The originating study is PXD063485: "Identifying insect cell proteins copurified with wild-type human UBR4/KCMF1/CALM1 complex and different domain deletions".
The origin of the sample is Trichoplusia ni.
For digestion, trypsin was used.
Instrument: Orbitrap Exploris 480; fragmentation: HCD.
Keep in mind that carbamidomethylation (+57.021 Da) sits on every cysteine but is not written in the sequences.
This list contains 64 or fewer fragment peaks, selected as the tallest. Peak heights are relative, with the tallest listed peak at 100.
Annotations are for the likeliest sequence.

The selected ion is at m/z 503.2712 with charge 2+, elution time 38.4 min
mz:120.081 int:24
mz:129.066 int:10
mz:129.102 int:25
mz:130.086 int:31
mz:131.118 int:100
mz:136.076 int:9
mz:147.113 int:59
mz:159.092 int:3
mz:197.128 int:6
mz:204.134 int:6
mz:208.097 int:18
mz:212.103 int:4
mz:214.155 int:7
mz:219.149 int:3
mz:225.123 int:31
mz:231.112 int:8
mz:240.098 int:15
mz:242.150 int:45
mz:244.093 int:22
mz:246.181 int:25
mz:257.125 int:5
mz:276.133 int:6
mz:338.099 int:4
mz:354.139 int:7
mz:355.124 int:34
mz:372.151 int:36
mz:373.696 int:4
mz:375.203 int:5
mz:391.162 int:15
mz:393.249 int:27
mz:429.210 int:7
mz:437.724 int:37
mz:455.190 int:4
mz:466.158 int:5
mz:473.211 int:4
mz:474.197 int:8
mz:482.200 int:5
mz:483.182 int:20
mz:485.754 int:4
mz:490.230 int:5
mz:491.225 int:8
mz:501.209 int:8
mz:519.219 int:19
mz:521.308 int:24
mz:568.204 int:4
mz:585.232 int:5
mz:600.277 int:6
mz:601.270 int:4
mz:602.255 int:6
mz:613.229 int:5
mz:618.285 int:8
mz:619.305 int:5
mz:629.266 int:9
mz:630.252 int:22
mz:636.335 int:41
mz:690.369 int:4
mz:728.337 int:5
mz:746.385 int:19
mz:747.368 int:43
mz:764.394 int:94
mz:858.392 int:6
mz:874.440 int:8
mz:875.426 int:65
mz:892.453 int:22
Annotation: [(120.081, "imm F"), (129.102, "y1-H2O"), (130.086, "y1-NH3"), (147.113, "y1"), (214.155, "a2"), (225.123, "b2-NH3"), (242.150, "b2"), (244.093, "internal-QD"), (246.181, "y2"), (257.125, "internal-QQ"), (276.133, "internal-QF"), (372.151, "internal-QQD"), (373.696, "y6-H2O^2"), (375.203, "internal-QFV"), (391.162, "internal-DQF"), (393.249, "y3"), (437.724, "y7-H2O^2"), (490.230, "internal-DQFV"), (519.219, "internal-QDQF"), (521.308, "y4"), (619.305, "y5-NH3"), (636.335, "y5"), (746.385, "y6-H2O"), (747.368, "y6-NH3"), (764.394, "y6"), (874.440, "y7-H2O"), (875.426, "y7-NH3"), (892.453, "y7")]
Top hit: LQQDQFVK (secure, 99%)
Modified residues: none
Monoisotopic mass: 1004.5291 Da
Error: -1.2 ppm
Intensity explained: 66%
Bonds covered: 7 of 7
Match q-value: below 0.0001
From protein: Ran-binding protein 9 (LOC113505256, A0A7E5WU34)
Residues: 76-83
Species: Trichoplusia ni
Stretches of unproven order: none